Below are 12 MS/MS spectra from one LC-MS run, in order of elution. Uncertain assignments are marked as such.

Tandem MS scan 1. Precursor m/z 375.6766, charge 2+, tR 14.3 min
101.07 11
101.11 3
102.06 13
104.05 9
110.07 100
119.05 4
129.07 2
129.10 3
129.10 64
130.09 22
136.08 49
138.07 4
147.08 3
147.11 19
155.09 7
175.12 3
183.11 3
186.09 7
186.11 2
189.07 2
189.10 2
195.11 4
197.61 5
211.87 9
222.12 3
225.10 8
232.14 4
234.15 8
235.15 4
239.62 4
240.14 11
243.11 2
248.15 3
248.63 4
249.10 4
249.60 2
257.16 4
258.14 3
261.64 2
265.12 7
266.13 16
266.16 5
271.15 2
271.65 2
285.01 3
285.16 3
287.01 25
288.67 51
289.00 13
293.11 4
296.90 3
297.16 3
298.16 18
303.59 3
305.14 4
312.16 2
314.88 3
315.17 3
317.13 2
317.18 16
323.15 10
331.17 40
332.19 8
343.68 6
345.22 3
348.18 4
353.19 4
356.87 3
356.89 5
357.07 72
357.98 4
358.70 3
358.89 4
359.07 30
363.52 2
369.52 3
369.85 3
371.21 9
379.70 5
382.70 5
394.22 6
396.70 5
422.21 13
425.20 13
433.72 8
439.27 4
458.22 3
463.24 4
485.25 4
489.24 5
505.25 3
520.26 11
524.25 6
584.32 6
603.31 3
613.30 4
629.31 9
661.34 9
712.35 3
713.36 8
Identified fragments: 147.11 -> y1 | 463.24 -> y4 | 520.26 -> y5 | 129.10 -> y1-H2O | 130.09 -> y1-NH3 | 101.11 -> immonium K | 102.06 -> immonium E
Ranked matches:
  TEGGVC[+57.0215]K (0.90)
Calculated monoisotopic mass: 749.3378 Da
Bonds covered: 3 of 6
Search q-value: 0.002
Measured neutral mass: 749.339 Da
Order not shown by the fragments: T1-E2, G4-C6

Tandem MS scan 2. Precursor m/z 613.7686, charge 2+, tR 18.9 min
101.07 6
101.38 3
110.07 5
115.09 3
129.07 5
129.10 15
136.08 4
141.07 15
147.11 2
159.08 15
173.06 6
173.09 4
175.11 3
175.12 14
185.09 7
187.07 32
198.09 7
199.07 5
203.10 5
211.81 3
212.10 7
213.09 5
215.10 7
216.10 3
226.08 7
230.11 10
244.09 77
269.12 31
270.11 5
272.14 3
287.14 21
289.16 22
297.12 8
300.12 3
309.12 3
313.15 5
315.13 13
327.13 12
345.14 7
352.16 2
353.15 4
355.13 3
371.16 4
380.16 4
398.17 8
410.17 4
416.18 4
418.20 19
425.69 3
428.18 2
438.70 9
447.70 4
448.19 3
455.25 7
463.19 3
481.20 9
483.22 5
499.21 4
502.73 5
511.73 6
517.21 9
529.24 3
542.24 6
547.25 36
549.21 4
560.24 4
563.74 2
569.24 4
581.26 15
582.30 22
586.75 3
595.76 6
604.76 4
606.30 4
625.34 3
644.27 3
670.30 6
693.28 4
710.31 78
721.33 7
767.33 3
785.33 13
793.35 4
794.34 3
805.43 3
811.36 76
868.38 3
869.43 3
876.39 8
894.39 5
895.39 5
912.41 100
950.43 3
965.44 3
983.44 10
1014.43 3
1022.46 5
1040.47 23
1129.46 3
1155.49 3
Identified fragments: 175.12 -> y1 | 289.16 -> y2 | 418.20 -> y3 | 547.25 -> y4 | 710.31 -> y5 | 811.36 -> y6 | 912.41 -> y7 | 983.44 -> y8 | 1040.47 -> y9 | 1155.49 -> y10 | 187.07 -> b2 | 244.09 -> b3 | 315.13 -> b4 | 416.18 -> b5 | 272.14 -> y2-NH3 | 529.24 -> y4-H2O | 693.28 -> y5-NH3 | 793.35 -> y6-H2O | 794.34 -> y6-NH3 | 894.39 -> y7-H2O | 895.39 -> y7-NH3 | 447.70 -> y7-H2O++ | 448.19 -> y7-NH3++ | 965.44 -> y8-H2O | 483.22 -> y8-H2O++ | 1022.46 -> y9-H2O | 511.73 -> y9-H2O++ | 569.24 -> y10-H2O++ | 226.08 -> b3-H2O | 297.12 -> b4-H2O | 398.17 -> b5-H2O | 499.21 -> b6-H2O | 159.08 -> a2 | 216.10 -> a3 | 287.14 -> a4 | 604.76 -> parent-H2O++ | 101.07 -> GA-CO internal | 129.07 -> GA internal | 173.06 -> DG internal | 173.09 -> AT internal | 175.11 -> TT-CO internal | 185.09 -> TT-H2O internal | 203.10 -> TT internal | 212.10 -> GAT-H2O internal | 230.11 -> GAT internal | 345.14 -> DGAT internal | 136.08 -> immonium Y
Ranked matches:
  ADGATTYEENR (0.99)
Calculated monoisotopic mass: 1225.5211 Da
Bonds covered: 10 of 10
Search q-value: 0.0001
Measured neutral mass: 1225.523 Da
Order not shown by the fragments: none
Looks chimeric with: VDTQDQGM[+15.9949]YR [z=2] - 215.10 -> b2 | 542.24 -> y4 | 670.30 -> y5 | 785.33 -> y6 | 1014.43 -> y8 | 1129.46 -> y9

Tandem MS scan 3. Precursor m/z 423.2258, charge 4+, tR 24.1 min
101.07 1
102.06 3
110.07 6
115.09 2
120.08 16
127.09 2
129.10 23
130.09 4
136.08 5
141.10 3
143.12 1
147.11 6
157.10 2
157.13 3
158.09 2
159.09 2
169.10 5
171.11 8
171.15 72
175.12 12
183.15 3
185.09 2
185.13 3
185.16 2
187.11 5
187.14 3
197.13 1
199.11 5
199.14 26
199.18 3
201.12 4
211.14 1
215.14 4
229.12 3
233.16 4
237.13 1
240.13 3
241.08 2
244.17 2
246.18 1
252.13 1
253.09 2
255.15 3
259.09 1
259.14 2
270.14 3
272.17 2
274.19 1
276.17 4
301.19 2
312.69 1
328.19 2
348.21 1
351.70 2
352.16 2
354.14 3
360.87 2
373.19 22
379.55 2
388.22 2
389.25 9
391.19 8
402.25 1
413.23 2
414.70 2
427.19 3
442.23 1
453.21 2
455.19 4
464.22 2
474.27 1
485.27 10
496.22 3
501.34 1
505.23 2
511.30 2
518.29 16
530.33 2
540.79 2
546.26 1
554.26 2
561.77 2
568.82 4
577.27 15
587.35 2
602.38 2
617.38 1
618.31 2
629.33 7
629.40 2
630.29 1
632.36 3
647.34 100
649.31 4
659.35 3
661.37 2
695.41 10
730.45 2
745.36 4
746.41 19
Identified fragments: 147.11 -> y1 | 244.17 -> y2 | 301.19 -> y3 | 388.22 -> y4 | 485.27 -> y5 | 695.41 -> y7 | 348.21 -> y7++ | 568.82 -> y11++ | 379.55 -> y11+++ | 455.19 -> b4 | 554.26 -> b5 | 129.10 -> y1-H2O | 130.09 -> y1-NH3 | 185.09 -> b2-H2O | 427.19 -> a4 | 102.06 -> immonium E | 110.07 -> immonium H
Ranked matches:
  TTDHVPSEKPLPSGPK (0.90)
Calculated monoisotopic mass: 1688.8733 Da
Bonds covered: 8 of 15
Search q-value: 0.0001
Measured neutral mass: 1688.874 Da
Order not shown by the fragments: T1-H4, P6-K9, P10-L11
Looks chimeric with: TPAWTDR [z=2] - 175.12 -> y1 | 199.11 -> b2 | 270.14 -> b3 | 391.19 -> y3 | 577.27 -> y4 | 745.36 -> y6

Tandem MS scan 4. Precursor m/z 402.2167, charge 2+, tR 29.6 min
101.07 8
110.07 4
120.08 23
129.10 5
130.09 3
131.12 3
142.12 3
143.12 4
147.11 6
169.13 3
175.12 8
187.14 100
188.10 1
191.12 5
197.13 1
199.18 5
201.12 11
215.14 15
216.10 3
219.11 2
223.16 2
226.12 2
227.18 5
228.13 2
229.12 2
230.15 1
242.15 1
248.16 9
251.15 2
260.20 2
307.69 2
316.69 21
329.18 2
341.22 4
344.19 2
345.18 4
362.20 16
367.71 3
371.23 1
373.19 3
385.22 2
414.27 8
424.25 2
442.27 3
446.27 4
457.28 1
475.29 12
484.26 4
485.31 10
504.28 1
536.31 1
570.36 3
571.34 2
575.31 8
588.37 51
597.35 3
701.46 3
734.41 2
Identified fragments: 175.12 -> y1 | 446.27 -> y4 | 575.31 -> y5 | 229.12 -> b2 | 201.12 -> a2
Ranked matches:
  DLEGTIR (0.80)
  anything else (0.20)
Measured neutral mass: 802.419 Da

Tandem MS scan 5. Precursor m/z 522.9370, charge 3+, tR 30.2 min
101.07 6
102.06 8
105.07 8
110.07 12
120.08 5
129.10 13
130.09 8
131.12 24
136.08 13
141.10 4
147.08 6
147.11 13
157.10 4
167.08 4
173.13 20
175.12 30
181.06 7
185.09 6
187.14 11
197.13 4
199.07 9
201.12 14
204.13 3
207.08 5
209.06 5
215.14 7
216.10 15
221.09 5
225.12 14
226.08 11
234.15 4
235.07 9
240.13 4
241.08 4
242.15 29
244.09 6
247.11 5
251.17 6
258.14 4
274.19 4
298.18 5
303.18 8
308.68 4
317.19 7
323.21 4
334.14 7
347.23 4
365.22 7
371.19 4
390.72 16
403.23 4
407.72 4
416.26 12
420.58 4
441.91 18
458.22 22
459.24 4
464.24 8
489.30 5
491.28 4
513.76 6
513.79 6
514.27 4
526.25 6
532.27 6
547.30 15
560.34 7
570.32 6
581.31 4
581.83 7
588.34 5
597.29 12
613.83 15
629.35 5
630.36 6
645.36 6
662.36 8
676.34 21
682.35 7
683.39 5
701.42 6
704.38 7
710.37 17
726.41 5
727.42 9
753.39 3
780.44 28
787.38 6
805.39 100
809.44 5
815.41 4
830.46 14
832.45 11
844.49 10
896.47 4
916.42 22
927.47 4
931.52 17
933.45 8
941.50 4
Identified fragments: 175.12 -> y1 | 683.39 -> y6 | 780.44 -> y7 | 390.72 -> y7++ | 927.47 -> y8 | 464.24 -> y8++ | 570.32 -> y10++ | 613.83 -> y11++ | 662.36 -> y12++ | 441.91 -> y12+++ | 244.09 -> b2 | 581.83 -> y11-CH4SO++ | 630.36 -> y12-CH4SO++ | 710.37 -> y13-H2O++ | 226.08 -> b2-H2O | 102.06 -> a1 | 216.10 -> a2
Ranked matches:
  ENPSLVM[+15.9949]PPKPADR (0.99)
Calculated monoisotopic mass: 1565.7872 Da
Bonds covered: 7 of 13
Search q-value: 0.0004
Measured neutral mass: 1565.789 Da
Order not shown by the fragments: E1-N2, L5-V6, P9-D13
Looks chimeric with: LQEEMLQR [z=2] - 242.15 -> b2 | 303.18 -> y2 | 371.19 -> b3 | 416.26 -> y3 | 547.30 -> y4 | 676.34 -> y5 | 805.39 -> y6 | 933.45 -> y7

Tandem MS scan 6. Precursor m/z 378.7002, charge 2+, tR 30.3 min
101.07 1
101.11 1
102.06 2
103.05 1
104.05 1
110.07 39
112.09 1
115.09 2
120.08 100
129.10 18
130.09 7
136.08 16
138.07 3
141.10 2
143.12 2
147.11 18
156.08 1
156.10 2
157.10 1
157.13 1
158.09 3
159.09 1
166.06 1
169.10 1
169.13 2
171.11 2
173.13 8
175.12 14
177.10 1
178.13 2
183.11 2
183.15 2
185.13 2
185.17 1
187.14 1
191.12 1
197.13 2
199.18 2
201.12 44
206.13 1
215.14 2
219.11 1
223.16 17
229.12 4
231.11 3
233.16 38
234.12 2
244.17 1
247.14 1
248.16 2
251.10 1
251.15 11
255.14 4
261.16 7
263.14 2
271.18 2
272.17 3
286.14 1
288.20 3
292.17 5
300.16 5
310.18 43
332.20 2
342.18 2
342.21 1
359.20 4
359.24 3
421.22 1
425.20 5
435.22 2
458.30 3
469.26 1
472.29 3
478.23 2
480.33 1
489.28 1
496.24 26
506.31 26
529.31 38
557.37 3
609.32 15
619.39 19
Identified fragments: 147.11 -> y1 | 261.16 -> y2 | 197.13 -> b2 | 496.24 -> b5 | 129.10 -> y1-H2O | 130.09 -> y1-NH3 | 478.23 -> b5-H2O | 169.13 -> a2 | 101.11 -> immonium K
Ranked matches:
  VPPSDNK (0.30)
  anything else (0.70)
Measured neutral mass: 755.386 Da

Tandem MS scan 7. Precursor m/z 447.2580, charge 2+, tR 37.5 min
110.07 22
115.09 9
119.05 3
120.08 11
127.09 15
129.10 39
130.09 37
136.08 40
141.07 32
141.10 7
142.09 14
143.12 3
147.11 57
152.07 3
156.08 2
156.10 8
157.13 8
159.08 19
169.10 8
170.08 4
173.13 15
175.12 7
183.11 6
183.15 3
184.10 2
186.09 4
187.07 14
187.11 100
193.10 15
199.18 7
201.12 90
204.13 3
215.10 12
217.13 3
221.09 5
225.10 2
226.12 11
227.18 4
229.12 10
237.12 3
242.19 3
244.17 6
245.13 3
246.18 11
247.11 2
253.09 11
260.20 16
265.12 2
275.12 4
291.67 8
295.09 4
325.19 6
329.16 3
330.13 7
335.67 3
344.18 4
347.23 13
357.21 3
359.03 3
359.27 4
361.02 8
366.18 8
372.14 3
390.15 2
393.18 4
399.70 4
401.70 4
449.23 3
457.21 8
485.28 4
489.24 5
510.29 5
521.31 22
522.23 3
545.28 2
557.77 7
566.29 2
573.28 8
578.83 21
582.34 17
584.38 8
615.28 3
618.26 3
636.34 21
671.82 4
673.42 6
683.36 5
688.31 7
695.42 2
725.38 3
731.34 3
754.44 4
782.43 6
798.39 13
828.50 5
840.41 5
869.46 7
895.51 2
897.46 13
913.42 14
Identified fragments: 147.11 -> y1 | 204.13 -> y2 | 673.42 -> y7 | 221.09 -> b2 | 129.10 -> y1-H2O | 130.09 -> y1-NH3 | 187.11 -> y2-NH3 | 584.38 -> y6-H2O | 193.10 -> a2 | 357.21 -> ATAL internal | 136.08 -> immonium Y
Ranked matches:
  GYATALIGK (0.60)
  anything else (0.40)
Measured neutral mass: 892.501 Da

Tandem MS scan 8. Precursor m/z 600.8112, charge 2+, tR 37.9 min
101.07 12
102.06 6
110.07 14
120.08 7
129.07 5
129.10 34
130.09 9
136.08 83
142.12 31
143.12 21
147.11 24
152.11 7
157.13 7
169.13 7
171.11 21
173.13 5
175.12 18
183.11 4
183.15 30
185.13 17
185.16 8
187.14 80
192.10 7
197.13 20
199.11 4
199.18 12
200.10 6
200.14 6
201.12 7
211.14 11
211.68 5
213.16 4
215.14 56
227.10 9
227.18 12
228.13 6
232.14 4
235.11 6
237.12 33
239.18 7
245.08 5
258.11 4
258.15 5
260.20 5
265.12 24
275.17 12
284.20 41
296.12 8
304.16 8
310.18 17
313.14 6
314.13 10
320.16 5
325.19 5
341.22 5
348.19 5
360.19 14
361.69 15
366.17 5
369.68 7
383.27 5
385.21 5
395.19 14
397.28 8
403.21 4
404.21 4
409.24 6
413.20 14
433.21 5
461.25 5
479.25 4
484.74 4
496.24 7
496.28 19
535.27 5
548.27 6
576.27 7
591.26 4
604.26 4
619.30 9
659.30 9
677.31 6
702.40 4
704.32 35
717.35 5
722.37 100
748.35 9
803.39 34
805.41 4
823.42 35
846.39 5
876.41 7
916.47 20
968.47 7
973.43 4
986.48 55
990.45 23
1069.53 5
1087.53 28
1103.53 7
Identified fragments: 147.11 -> y1 | 310.18 -> y2 | 409.24 -> y3 | 496.28 -> y4 | 722.37 -> y6 | 361.69 -> y6++ | 823.42 -> y7 | 986.48 -> y8 | 1087.53 -> y9 | 215.14 -> b2 | 479.25 -> b4 | 129.10 -> y1-H2O | 130.09 -> y1-NH3 | 304.16 -> y5-H2O++ | 805.41 -> y7-H2O | 403.21 -> y7-H2O++ | 968.47 -> y8-H2O | 484.74 -> y8-H2O++ | 1069.53 -> y9-H2O | 535.27 -> y9-H2O++ | 197.13 -> b2-H2O | 360.19 -> b3-H2O | 187.14 -> a2 | 171.11 -> TP-CO internal | 199.11 -> TP internal | 227.10 -> PE internal | 237.12 -> TY-CO internal | 265.12 -> TY internal | 296.12 -> PES-H2O internal | 314.13 -> PES internal | 366.17 -> TYT internal | 413.20 -> PESV internal | 576.27 -> PESVY internal | 102.06 -> immonium E | 136.08 -> immonium Y
Ranked matches:
  ITYTPESVYK (0.99)
Calculated monoisotopic mass: 1199.6074 Da
Bonds covered: 8 of 9
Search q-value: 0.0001
Measured neutral mass: 1199.608 Da
Order not shown by the fragments: P5-E6

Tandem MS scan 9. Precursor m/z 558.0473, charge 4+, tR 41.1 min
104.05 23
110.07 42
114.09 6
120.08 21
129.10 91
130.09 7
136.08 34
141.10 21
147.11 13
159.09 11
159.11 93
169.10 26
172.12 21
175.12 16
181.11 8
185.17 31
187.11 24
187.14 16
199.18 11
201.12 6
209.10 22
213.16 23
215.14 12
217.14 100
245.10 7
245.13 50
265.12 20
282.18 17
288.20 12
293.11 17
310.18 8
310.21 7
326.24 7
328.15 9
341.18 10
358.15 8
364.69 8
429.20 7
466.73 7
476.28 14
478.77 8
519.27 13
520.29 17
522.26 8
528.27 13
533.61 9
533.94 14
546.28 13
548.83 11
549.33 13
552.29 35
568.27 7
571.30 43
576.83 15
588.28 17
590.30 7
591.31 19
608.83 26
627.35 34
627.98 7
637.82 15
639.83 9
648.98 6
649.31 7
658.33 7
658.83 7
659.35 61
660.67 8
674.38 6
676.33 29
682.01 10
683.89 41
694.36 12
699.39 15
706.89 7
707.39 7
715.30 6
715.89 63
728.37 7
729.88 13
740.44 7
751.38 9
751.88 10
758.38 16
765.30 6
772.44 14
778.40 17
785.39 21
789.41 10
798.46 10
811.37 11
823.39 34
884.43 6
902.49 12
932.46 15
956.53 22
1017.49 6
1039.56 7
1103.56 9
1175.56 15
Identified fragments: 175.12 -> y1 | 476.28 -> y4 | 591.31 -> y5 | 728.37 -> y6 | 364.69 -> y6++ | 785.39 -> y7 | 932.46 -> y8 | 466.73 -> y8++ | 1175.56 -> y10 | 588.28 -> y10++ | 637.82 -> y11++ | 694.36 -> y12++ | 729.88 -> y13++ | 778.40 -> y14++ | 519.27 -> y14+++ | 209.10 -> b2 | 546.28 -> b5 | 674.38 -> b6 | 328.15 -> b3-H2O | 429.20 -> b4-H2O | 528.27 -> b5-H2O | 181.11 -> a2 | 110.07 -> immonium H | 120.08 -> immonium F | 159.09 -> immonium W
Ranked matches:
  HAHTVKPALVGWFGHDLSTR (0.99)
Calculated monoisotopic mass: 2228.1603 Da
Bonds covered: 13 of 19
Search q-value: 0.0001
Measured neutral mass: 2228.160 Da
Order not shown by the fragments: H1-A2, H3-V5, G11-W12, L17-T19

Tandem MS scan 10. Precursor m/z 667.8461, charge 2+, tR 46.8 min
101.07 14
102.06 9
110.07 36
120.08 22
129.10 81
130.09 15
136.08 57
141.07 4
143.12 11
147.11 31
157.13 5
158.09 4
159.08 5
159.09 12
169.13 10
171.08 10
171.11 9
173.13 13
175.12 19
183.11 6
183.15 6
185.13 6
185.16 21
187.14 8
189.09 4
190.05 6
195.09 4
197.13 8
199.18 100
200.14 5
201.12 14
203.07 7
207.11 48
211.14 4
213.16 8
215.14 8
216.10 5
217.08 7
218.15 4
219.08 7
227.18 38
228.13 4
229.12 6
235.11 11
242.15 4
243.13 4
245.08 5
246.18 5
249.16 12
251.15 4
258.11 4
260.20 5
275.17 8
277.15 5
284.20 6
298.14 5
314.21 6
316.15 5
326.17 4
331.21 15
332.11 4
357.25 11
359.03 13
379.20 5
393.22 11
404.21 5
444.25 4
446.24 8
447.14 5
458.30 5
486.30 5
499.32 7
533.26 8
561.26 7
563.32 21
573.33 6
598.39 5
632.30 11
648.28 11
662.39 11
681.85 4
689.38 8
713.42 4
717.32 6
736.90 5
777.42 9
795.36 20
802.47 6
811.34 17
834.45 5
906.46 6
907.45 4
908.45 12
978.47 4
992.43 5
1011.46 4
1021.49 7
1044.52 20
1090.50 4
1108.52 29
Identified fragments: 147.11 -> y1 | 246.18 -> y2 | 393.22 -> y3 | 563.32 -> y5 | 662.39 -> y6 | 777.42 -> y7 | 906.46 -> y8 | 1021.49 -> y9 | 1108.52 -> y10 | 227.18 -> b2 | 314.21 -> b3 | 129.10 -> y1-H2O | 130.09 -> y1-NH3 | 499.32 -> y5-CH4SO | 598.39 -> y6-CH4SO | 713.42 -> y7-CH4SO | 1044.52 -> y10-CH4SO | 1090.50 -> y10-H2O | 199.18 -> a2 | 298.14 -> LSD-H2O internal | 316.15 -> LSD internal | 332.11 -> SDE internal | 447.14 -> SDED internal | 102.06 -> immonium E
Ranked matches:
  LLSDEDVGLM[+15.9949]VK (0.99)
Calculated monoisotopic mass: 1333.6799 Da
Bonds covered: 9 of 11
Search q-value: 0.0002
Measured neutral mass: 1333.678 Da
Order not shown by the fragments: G8-L9
Looks chimeric with: SFGSSHIM[+15.9949]QVIYADDVGR [z=3] - 175.12 -> y1 | 235.11 -> b2 | 331.21 -> y3 | 446.24 -> y4 | 561.26 -> y5 | 632.30 -> y6 | 795.36 -> y7 | 908.45 -> y8

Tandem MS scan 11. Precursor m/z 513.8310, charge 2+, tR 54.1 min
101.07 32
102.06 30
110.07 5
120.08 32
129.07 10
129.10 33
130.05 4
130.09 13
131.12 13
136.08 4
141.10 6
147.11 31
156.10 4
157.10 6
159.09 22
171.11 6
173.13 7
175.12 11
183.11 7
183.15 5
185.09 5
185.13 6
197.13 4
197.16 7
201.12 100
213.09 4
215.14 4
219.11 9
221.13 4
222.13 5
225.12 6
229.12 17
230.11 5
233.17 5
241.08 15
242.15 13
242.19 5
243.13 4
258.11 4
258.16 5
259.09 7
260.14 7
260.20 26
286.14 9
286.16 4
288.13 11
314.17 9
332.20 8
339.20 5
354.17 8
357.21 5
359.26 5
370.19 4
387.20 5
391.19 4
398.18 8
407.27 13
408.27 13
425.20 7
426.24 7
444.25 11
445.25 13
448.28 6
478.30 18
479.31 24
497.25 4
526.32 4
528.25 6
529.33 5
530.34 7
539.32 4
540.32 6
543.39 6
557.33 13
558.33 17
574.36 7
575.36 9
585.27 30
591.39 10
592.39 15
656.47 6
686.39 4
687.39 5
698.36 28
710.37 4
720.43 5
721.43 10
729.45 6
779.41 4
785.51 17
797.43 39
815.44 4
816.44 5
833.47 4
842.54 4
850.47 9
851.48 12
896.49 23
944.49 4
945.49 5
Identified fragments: 147.11 -> y1 | 260.20 -> y2 | 359.26 -> y3 | 543.39 -> y5 | 656.47 -> y6 | 785.51 -> y7 | 242.15 -> b2 | 129.10 -> y1-H2O | 130.09 -> y1-NH3 | 242.19 -> y2-H2O | 448.28 -> y8-H2O++ | 225.12 -> b2-NH3 | 354.17 -> b3-NH3 | 101.07 -> immonium Q | 102.06 -> immonium E
Ranked matches:
  LQELALVLK (0.90)
Calculated monoisotopic mass: 1025.6485 Da
Bonds covered: 6 of 8
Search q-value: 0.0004
Measured neutral mass: 1025.647 Da
Order not shown by the fragments: L1-Q2, A5-L6
Looks chimeric with: DLGATWVVLGHSER [z=3] - 175.12 -> y1 | 229.12 -> b2 | 286.14 -> b3 | 391.19 -> y3 | 528.25 -> y4 | 585.27 -> y5 | 698.36 -> y6 | 797.43 -> y7

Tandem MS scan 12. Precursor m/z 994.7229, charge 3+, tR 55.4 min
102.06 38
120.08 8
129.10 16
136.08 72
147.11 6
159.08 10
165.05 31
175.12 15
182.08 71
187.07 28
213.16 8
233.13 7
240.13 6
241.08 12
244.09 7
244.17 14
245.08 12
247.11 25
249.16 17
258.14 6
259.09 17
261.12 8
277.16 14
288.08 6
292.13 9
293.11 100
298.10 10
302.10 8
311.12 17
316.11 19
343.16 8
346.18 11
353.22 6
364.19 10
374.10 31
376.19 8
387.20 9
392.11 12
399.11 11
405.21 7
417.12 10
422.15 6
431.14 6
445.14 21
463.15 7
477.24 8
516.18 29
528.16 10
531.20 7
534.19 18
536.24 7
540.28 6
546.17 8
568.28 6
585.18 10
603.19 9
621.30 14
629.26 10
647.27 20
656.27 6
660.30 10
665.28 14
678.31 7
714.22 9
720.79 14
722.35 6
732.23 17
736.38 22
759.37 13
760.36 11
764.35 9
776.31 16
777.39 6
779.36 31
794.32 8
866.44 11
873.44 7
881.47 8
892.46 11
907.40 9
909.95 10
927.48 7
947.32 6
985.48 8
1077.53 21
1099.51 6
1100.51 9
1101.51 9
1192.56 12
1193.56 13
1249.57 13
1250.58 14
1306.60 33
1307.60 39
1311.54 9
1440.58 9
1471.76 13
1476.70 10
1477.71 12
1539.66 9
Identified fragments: 182.08 -> y1 | 311.12 -> y2 | 245.08 -> b2 | 392.11 -> b3 | 463.15 -> b4 | 534.19 -> b5 | 647.27 -> b6 | 776.31 -> b7 | 1311.54 -> b11 | 656.27 -> b11++ | 1440.58 -> b12 | 720.79 -> b12++ | 1539.66 -> b13 | 293.11 -> y2-H2O | 422.15 -> y3-H2O | 374.10 -> b3-H2O | 445.14 -> b4-H2O | 516.18 -> b5-H2O | 629.26 -> b6-H2O | 102.06 -> a1 | 244.09 -> GAD internal | 288.08 -> GDD internal | 298.10 -> EGE-H2O internal | 302.10 -> EGD internal | 316.11 -> EGE internal | 343.16 -> VGAD internal | 417.12 -> EGDD internal | 431.14 -> DEGE internal | 536.24 -> EKDY internal | 136.08 -> immonium Y
Ranked matches:
  EDM[+15.9949]AALEKDYEEVGADSAEGDDEGEEY (0.90)
Calculated monoisotopic mass: 2981.1404 Da
Bonds covered: 11 of 26
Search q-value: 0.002
Measured neutral mass: 2981.147 Da
Order not shown by the fragments: E1-D2, K8-E11, G14-E25

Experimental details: The sample under study is from Mus musculus. Methanol-fixed infected cells (2 h post-infection) stained for GBP2 and T. gondii; AutoSTOMP 2-photon photo-biotinylation of target regions; urea/SDS lysis, streptavidin bead enrichment, SDS elution, trypsin digestion; label-free LC-MS/MS on Q Exactive HF. The sample: strain: T. gondii ME49 expressing GFP and luciferase; material: bone marrow-derived dendritic cells; treatment: Toxoplasma gondii infection; time: 2 h post-infection. Proteins were proteolysed with trypsin. Tandem mass spectra were obtained on Q Exactive HF by means of HCD fragmentation.